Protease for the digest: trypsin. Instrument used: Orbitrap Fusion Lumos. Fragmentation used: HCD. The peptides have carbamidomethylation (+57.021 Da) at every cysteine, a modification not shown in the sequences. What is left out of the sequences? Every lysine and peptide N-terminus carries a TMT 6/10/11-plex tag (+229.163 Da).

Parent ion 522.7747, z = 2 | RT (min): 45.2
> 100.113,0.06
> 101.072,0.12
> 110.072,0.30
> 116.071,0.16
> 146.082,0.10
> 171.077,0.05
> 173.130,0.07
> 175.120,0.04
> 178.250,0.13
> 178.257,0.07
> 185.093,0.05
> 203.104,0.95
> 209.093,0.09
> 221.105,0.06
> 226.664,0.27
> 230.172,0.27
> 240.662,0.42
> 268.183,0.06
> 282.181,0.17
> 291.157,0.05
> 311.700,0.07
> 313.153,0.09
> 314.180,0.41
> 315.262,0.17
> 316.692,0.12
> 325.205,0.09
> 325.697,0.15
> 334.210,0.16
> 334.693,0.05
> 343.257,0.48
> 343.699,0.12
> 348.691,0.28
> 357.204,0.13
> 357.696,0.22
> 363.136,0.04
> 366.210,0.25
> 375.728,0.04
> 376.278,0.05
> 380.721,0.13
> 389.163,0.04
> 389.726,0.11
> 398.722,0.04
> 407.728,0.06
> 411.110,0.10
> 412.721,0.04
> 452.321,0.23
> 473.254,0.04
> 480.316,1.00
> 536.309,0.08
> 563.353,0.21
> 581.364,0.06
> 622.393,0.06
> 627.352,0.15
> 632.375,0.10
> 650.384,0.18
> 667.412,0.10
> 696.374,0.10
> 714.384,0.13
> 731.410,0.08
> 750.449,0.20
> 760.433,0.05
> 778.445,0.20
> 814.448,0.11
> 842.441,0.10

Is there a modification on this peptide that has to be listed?
Yes, the peptide has oxidation on M3.

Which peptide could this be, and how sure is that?
#1 LHM(ox)SQPS: 95%

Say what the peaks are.
480.316 b2+ | 203.104 y2+ | 343.257 b1+ | 110.072 imm(H) | 348.691 b4-H2O++ | 230.172 intact tag | 452.321 a2+ | 357.696 b4++ | 563.353 b3-CH4SO+ | 778.445 b5-CH4SO+ | 650.384 b4-CH4SO+ | 315.262 a1+ | 627.352 b3+ | 714.384 b4+ | 101.072 imm(Q) | 814.448 a5+ | 842.441 b5+ | 696.374 b4-H2O+ | 313.153 y3-H2O+ | 185.093 y2-H2O+ | 412.721 b5-H2O++ | 363.136 int(M(ox)SQ)

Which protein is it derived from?
Transcriptional regulator, LysR family (Dhaf_0263, B8G0R2), residues 25 to 31.

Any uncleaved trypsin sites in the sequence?
No missed sites.